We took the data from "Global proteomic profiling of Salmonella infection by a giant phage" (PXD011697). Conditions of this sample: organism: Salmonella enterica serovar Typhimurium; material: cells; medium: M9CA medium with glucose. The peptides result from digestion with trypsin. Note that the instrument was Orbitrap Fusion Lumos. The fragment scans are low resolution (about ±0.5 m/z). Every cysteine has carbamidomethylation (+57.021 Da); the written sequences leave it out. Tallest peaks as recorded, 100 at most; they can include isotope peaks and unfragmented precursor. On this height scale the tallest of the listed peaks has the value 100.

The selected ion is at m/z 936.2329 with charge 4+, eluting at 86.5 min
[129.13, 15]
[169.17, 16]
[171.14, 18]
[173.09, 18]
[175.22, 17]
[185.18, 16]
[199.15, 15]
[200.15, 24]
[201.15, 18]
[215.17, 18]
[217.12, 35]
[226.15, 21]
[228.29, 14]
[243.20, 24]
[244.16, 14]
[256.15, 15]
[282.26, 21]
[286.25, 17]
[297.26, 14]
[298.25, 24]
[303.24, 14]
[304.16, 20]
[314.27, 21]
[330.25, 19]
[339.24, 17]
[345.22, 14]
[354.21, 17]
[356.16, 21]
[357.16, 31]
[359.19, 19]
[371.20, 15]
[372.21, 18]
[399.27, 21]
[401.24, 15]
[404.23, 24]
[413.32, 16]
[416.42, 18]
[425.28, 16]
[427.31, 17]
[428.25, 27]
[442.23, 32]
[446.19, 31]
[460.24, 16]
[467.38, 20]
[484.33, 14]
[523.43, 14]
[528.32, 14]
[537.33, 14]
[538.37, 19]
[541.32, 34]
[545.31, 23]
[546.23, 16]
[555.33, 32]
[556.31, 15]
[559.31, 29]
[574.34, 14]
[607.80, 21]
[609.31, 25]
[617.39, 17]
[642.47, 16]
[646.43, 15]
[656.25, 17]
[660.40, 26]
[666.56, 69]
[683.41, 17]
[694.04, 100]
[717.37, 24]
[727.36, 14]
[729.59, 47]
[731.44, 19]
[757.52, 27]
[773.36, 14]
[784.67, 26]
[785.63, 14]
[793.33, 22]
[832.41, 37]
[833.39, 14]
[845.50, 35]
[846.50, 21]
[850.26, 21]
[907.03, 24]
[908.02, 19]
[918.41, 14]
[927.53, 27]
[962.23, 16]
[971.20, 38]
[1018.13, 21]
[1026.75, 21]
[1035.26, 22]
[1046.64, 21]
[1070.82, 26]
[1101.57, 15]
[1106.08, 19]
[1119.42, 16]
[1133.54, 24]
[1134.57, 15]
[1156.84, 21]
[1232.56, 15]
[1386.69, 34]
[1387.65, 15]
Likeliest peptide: TDSAALTNEDTIVVTAAQQNLQAPGVSTITADEIRK, 0.99
PTMs: none
Calculated mass: 3740.9068 Da
Intensity explained: 43%
Bond coverage: 23 of 35
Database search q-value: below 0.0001
Observed mass: 3740.902 Da
Order not shown by the fragments: T1-D2, T7-T11, N20-Q22, P24-V26, T28-I29, R35-K36
Ion assignments:
  303.24 y2
  416.42 y3
  545.31 y4
  660.40 y5
  731.44 y6
  832.41 y7
  1046.64 y9
  1133.54 y10
  1386.69 y13
  694.04 y13++
  729.59 y14++
  907.03 y17++
  971.20 y18++
  1035.26 y19++
  1070.82 y20++
  1106.08 y21++
  1156.84 y22++
  217.12 b2
  304.16 b3
  446.19 b5
  559.31 b6
  1119.42 b11
  1232.56 b12
  666.56 b13++
  129.13 y1-H2O
  286.25 y2-NH3
  399.27 y3-NH3
  528.32 y4-NH3
  927.53 y8-H2O
  357.16 b4-H2O
  541.32 b6-H2O
  833.39 y7 iso1
  1134.57 y10 iso1
  1387.65 y13 iso1